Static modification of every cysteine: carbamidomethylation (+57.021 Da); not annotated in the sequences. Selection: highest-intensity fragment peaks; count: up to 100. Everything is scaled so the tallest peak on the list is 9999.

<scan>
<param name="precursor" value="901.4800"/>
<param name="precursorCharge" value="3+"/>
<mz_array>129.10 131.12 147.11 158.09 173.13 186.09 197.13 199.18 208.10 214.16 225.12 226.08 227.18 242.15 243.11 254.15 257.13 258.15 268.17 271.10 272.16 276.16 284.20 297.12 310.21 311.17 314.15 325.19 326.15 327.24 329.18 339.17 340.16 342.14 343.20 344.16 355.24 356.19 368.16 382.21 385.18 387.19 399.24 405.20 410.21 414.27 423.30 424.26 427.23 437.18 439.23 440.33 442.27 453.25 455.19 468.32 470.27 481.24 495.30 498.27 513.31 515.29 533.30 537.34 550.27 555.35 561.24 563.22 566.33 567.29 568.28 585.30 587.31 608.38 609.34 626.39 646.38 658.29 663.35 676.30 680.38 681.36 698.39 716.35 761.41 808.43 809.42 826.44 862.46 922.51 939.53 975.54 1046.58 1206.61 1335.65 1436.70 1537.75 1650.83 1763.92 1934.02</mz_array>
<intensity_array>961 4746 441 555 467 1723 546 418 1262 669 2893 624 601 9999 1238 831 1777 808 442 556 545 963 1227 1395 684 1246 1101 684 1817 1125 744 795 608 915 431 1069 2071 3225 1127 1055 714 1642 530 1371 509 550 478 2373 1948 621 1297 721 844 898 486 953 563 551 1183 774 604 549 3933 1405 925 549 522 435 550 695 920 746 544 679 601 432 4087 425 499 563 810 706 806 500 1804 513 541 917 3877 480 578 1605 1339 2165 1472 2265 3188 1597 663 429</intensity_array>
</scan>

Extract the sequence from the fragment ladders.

The precursor's neutral mass is 2701.418 Da, given m/z 901.4800 and charge 3+.

y ladder, read from the C-terminal end, beginning with water plus a proton (19.018):
y1 147.11: +128.09 = K
y2 276.16: +129.05 = E
y3 405.20: +129.04 = E
y4 533.30: +128.10 = K
y5 646.38: +113.08 = L/I
y6 761.41: +115.03 = D
y7 862.46: +101.05 = T
y8 975.54: +113.08 = L/I
y9 1046.58: +71.04 = A
y10 1206.61: +160.03 = C(+57.02)
y11 1335.65: +129.04 = E
y12 1436.70: +101.05 = T
y13 1537.75: +101.05 = T
y14 1650.83: +113.08 = L/I
y15 1763.92: +113.09 = L/I
y17 1934.02: +170.10 = possibly A + V, or G + L/I
Interval from the last y ion to the full peptide (MH+): 768.41 = a stretch of undetermined residues

Stepping through the b ions from the N-terminus, beginning from a proton (1.007):
b2 242.15: +241.14 = possibly L/I + Q
b3 356.19: +114.04 = N
b4 427.23: +71.04 = A
b5 498.27: +71.04 = A
b6 585.30: +87.03 = S
b7 698.39: +113.09 = L/I
b ion 826.44: +128.05 = possibly Q, or A + G
b ion 939.53: +113.09 = L/I

b 698.39 plus y 1934.02 differs from the neutral mass plus two protons by 71.02 = A
b 826.44 plus y 1934.02 differs from the neutral mass plus two protons by 57.03 = G

Result: (241.14 Da)NAASLAGLLLTTECALTDLKEEK, incomplete where a mass is shown. Any L could be I.

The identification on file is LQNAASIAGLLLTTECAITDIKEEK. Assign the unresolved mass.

Gap 241.14 -> LQ (241.143)
The peptide's calculated mass is 2701.421 Da.

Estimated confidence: confident
Peak identities:
b2 242.15
y5 646.38
y4 533.30
y7 862.46
b3 356.19
y13 1537.75
b2-17 225.12
y12 1436.70
y10 1206.61
internal-IAGL 355.24
b4 427.23
y6 761.41
internal-NAA 257.13
internal-NA 186.09
y3-18 387.19
y8 975.54
y14 1650.83
y11 1335.65
y3 405.20
y9 1046.58
internal-QN 243.11
internal-GLL 284.20
internal-QNA 314.15
internal-NAAS 344.16
y2 276.16
y1-18 129.10
b6-17 568.28
b9 826.44
internal-ASI-18 254.15
b7-18 680.38
y2-18 258.15
b7 698.39
b3-17 339.17
b5 498.27
b6 585.30
internal-SIAG 329.18
internal-QNAA 385.18
b7-17 681.36
b6-18 567.29
a2 214.16
y15 1763.92
internal-LL 227.18
b10 939.53
a5 470.27
internal-NA-28 158.09
b5-17 481.24
y4-18 515.29
internal-ASI 272.16
b9-17 809.42
a4 399.24
b9-18 808.43
b4-17 410.21
b10-17 922.51
y1 147.11
internal-AASI 343.20
y17 1934.02
internal-LL-28 199.18